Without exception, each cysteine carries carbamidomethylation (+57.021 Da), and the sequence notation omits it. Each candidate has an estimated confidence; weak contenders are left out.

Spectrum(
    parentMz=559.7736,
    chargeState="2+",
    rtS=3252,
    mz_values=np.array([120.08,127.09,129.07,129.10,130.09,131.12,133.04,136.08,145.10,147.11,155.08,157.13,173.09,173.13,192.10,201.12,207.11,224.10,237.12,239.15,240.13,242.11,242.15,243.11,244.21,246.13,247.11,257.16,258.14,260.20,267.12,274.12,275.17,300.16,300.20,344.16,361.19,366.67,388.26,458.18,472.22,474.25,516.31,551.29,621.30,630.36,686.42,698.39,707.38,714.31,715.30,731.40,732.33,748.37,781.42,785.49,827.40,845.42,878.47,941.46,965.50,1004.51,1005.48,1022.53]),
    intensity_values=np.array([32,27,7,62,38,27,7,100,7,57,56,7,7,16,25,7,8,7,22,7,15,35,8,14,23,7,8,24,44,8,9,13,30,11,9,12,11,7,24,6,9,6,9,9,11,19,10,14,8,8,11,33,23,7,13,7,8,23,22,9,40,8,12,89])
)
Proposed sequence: LCM(+15.99)FYLQK, 99%
Modified residues: oxidation on M3
Monoisotopic mass: 1117.5300 Da
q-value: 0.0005
Protein: Aspartate--ammonia ligase, putative (EHI_148470, C4LT17)
Taxon: Entamoeba histolytica
Measured neutral mass: 1117.533 Da
Ion assignments: y1 147.11, y2 275.17, y3 388.26, y5 698.39, y6 845.42, b2 274.12, y1-H2O 129.10, y1-NH3 130.09, y2-H2O 257.16, y2-NH3 258.14, y6-CH4SO 781.42, y7-CH4SO 941.46, a2 246.13, int(M(+15.99)FY) 458.18, immonium F 120.08, immonium C(cam) 133.04, immonium Y 136.08

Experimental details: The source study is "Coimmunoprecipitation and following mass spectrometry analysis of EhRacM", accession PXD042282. Taxon: Entamoeba histolytica HM-1:IMSS. The study asks which proteins bind the Rho small GTPase EhRacM, a negative regulator of macropinocytosis in Entamoeba histolytica. HA-tagged EhRacM and an empty HA vector (mock) were expressed in trophozoites, crosslinked, and immunoprecipitated with anti-HA. Three independent co-IP pairs were analysed by shotgun proteomics. Sample conditions: strain: HM-1:IMSS; material: trophozoites; genotype: HA-EhRacM overexpression; treatment: DSP crosslinking; medium: BIS medium; extract: anti-HA co-immunoprecipitation eluate. The proteins underwent trypsin digestion. Instrument of acquisition: Orbitrap Fusion Lumos.